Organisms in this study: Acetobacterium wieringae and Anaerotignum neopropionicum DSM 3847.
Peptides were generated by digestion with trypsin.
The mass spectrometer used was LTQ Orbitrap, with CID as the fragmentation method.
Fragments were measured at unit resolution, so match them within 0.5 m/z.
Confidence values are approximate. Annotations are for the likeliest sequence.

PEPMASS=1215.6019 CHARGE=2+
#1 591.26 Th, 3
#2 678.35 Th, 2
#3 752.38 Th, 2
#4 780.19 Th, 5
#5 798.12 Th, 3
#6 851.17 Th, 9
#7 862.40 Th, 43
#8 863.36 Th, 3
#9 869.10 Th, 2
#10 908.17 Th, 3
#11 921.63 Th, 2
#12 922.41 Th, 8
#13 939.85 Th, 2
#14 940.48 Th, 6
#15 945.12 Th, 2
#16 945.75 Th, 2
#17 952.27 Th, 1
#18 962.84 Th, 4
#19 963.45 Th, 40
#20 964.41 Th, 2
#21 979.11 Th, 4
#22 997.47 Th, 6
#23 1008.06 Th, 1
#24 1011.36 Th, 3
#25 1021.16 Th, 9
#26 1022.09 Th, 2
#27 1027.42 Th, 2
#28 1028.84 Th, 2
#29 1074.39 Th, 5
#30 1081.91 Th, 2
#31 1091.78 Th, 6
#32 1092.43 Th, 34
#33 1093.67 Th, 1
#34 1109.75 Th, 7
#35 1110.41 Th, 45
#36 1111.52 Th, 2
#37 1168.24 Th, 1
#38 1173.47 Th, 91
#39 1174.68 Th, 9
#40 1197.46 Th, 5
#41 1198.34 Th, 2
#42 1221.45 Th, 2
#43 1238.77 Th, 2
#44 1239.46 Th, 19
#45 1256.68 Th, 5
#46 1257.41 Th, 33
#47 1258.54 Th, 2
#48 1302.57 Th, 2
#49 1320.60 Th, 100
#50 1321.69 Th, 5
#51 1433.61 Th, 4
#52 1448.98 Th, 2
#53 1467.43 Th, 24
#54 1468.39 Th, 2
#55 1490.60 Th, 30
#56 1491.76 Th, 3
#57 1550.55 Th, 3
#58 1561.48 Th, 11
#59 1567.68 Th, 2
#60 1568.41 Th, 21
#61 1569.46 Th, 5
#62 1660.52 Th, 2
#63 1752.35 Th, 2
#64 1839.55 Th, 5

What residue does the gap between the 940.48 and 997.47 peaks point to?
Measured gap 56.99 versus residue mass 57.02: a match to glycine (G).

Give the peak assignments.
* 591.26 = y(5)
* 678.35 = y(6)
* 851.17 = b(8)-H2O
* 862.40 = y(8)
* 863.36 = y(8) iso1
* 922.41 = b(9)-H2O
* 940.48 = b(9)
* 945.75 = y(18)²⁺
* 963.45 = y(9)
* 964.41 = y(9) iso1
* 997.47 = b(10)
* 1092.43 = b(11)-H2O
* 1110.41 = b(11)
* 1111.52 = b(11) iso1
* 1173.47 = y(11)
* 1239.46 = b(12)-H2O
* 1257.41 = b(12)
* 1258.54 = b(12) iso1
* 1320.60 = y(12)
* 1321.69 = y(12) iso1
* 1433.61 = y(13)
* 1467.43 = b(14)
* 1468.39 = b(14) iso1
* 1490.60 = y(14)
* 1491.76 = y(14) iso1
* 1550.55 = b(15)-H2O
* 1561.48 = y(15)
* 1568.41 = b(15)
* 1569.46 = b(15) iso1

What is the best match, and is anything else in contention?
{"ASYAFTEVAGIFPITPSSPM[+15.9949]AEK": "confident, 99%"}

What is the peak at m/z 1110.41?
The signal at m/z 1110.41 is annotated b(11): the first 11 residues (ASYAFTEVAGI), charge 1+.